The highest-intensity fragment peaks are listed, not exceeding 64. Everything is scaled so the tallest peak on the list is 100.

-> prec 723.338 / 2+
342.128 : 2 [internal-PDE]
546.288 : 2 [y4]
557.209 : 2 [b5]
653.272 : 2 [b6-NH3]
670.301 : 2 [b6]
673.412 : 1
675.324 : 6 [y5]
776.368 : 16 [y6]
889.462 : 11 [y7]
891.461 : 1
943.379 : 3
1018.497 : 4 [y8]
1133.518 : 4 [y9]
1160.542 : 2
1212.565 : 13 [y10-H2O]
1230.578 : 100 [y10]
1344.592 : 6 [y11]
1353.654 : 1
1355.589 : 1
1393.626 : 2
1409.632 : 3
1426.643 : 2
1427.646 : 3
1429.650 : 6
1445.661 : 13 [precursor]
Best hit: TNPDELTEEEIR [99%]
Mods: none | Molecular formula: C59H96N16O26 | Calculated monoisotopic mass: 1444.6682 Da | Matched intensity: 88% | Bonds covered: 8 of 11 | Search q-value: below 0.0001

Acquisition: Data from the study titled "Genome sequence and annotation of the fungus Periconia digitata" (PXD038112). This sample is of Periconia digitata origin. Digestion: trypsin. Acquisition was done on timsTOF Pro.